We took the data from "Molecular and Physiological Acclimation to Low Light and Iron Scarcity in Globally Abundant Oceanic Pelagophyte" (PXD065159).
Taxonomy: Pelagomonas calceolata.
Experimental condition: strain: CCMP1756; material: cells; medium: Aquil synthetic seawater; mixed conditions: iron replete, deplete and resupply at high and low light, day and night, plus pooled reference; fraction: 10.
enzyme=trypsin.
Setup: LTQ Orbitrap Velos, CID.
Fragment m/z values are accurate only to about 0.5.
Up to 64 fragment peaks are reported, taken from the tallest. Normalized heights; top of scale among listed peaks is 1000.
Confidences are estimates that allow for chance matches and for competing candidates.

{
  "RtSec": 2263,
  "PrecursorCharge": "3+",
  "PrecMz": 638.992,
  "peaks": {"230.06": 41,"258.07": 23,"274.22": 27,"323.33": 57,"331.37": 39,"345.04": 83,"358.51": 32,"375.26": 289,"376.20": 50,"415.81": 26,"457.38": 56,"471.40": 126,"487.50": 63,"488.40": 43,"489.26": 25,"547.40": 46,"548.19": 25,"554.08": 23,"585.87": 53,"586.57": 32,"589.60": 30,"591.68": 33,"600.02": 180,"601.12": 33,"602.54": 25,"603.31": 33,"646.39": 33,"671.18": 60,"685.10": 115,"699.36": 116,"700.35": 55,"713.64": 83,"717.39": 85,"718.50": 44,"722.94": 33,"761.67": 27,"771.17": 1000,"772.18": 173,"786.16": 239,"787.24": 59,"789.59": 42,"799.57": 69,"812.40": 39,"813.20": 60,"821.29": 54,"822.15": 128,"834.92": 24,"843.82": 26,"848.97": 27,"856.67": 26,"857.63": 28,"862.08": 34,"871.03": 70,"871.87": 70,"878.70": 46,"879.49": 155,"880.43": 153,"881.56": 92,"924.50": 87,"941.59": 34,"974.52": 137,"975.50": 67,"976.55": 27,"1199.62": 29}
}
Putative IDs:
* [TMT6plex]-DGSRAPQPC[Carbamidomethyl]AVGDTVR (firm)
Modified residues: a TMT 6/10/11-plex tag on the N-terminus and carbamidomethylation on C9
Elemental formula: C75[13C]4H132N25[15N]O27S
Monoisotopic mass: 1913.9580 Da
Explained intensity: 56%
Backbone bonds with an ion: 9 of 15
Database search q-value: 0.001
Protein: 20 kDa chaperonin, chloroplastic (PCAL00307_LOCUS12049, A0A6S8V3T8)
Protein positions: 199-214
Species: Pelagomonas calceolata
Ions assigned:
274.22	y2
375.26	y3
376.20	y3 M+1
471.40	b7 2+
547.40	y5
600.02	b9 2+
646.39	y6
685.10	b11 2+
699.36	b5-NH3 or y7-H2O
713.64	b12 2+ or y13 2+
717.39	y7
718.50	y7 M+1
771.17	b13 2+
786.16	y15 2+
871.03	b15 2+
924.50	b7-NH3
941.59	b7
974.52	y9
975.50	y9 M+1
1199.62	y11